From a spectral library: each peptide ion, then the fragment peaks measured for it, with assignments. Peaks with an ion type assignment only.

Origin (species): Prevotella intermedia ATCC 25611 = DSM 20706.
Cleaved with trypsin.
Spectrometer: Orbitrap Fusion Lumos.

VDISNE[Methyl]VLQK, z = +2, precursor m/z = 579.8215
    86.096  463 Imm-L/I
    129.102  81 y1-H2O
    130.086  66 y1-NH3
    147.113  158 y1
    173.128  58 int. IS-CO
    187.108  240 a2
    201.123  175 int. IS
    202.082  26 int. SN
    215.103  478 b2
    229.118  37 int. DI
    242.150  67 int. LQ
    257.161  97 y2-H2O
    258.109  50 int. NE[Methyl]
    258.145  135 y2-NH3
    275.172  149 y2
    328.187  53 b3
    345.141  142 int. SNE[Methyl]
    357.177  71 int. NE[Methyl]V
    388.256  289 y3
    397.208  29 b4-H2O
    444.210  156 int. SNE[Methyl]V
    458.226  43 int. ISNE[Methyl]
    470.261  29 int. NE[Methyl]VL
    487.324  163 y4
    571.312  40 p-NH3 2+
    630.382  133 y5
    655.296  39 b6-NH3
    672.320  54 b6
    744.425  269 y6
    814.434  52 y7-NH3
    831.457  999 y7
    944.541  338 y8
    1042.544  33 y9-NH3
    1059.568  345 y9
Estimated confidence: 90%

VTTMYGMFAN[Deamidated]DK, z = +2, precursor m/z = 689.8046
    104.053  89 Imm-M
    120.081  482 Imm-F
    129.102  297 y1-H2O
    130.086  80 y1-NH3
    136.076  667 Imm-Y
    147.113  199 y1
    173.128  457 a2
    183.113  284 b2-H2O
    185.092  111 int. TT-H2O
    201.124  260 b2
    203.103  99 int. TT
    205.101  226 int. TM-CO
    215.085  67 int. TM-H2O
    233.095  125 int. TM
    262.140  671 y2
    284.161  685 b3-H2O
    302.172  91 b3
    316.134  85 int. TTM-H2O
    334.142  77 int. TTM
    352.133  107 int. MYG
    359.155  76 y3-H2O
    377.167  580 y3
    415.201  65 b4-H2O
    448.205  371 y4
    595.274  279 y5
    726.314  110 y6
    765.325  73 y7-H2O
    783.335  753 y7
    946.398  999 y8
    1077.438  295 y9
    1178.488  480 y10
    1279.537  110 y11
Estimated confidence: 99%

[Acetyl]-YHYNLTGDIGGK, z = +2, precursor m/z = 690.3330
    110.071  196 Imm-H
    129.102  111 y1-H2O
    130.086  70 y1-NH3
    136.076  159 Imm-Y
    147.113  170 y1
    178.086  175 a1
    186.124  62 y2-H2O
    187.108  35 y2-NH3
    204.134  170 y2
    228.134  38 int. NL
    261.156  364 y3
    273.134  63 int. HY-CO
    301.130  91 int. HY
    315.145  160 a2
    325.129  530 b2-H2O
    343.140  380 b2
    374.240  423 y4
    488.193  119 b3-H2O
    489.267  48 y5
    546.287  146 y6
    587.796  390 y11 2+
    602.236  107 b4-H2O
    620.249  53 b4
    647.336  258 y7
    681.328  354 p-H2O 2+
    715.323  51 b5-H2O
    760.422  133 y8
    857.438  68 y9-NH3
    874.463  339 y9
    988.416  141 b8-H2O
    1006.431  51 b8
    1019.518  51 y10-H2O
    1020.509  53 y10-NH3
    1037.527  999 y10
    1174.590  46 y11
Estimated confidence: 85%